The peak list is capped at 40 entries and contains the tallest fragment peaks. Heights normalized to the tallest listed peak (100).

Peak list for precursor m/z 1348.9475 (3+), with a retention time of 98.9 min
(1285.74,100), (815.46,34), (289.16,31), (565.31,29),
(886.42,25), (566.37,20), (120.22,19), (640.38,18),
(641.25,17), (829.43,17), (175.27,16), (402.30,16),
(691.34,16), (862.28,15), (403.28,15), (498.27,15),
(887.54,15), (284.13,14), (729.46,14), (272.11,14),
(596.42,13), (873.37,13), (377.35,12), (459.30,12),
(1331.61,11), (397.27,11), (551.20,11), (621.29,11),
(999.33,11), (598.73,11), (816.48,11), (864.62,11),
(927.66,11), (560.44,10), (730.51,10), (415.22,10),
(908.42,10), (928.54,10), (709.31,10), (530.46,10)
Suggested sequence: EATFQTTEPTRDEFPLGEAGDVM[+15.9949]FNDMIASYYINR (35%) or EATFQTTEPTRDEFPLGEAGDVMFNDM[+15.9949]IASYYINR (25%)
Neutral mass: 4043.821 Da
Fragment matches (best match): y1 +R at 175.27 | y2 +N at 289.16 | y3 +I at 402.30 | y4 +Y at 565.31 | y6 +SY at 815.46 | y7 +A at 886.42 | b8 at 908.42 | y2-NH3 at 272.11 | b3-H2O at 284.13 | imm F at 120.22 | y6+i at 816.48 | y7+i at 887.54

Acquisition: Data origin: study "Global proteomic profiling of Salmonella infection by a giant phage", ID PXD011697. The sample comes from Salmonella phage SPN3US. Recorded for this sample: material: cells; medium: M9CA medium with glucose. For digestion, trypsin was used. MS used: Orbitrap Fusion Lumos. Fragment masses are of low resolution, good to about 0.5 m/z.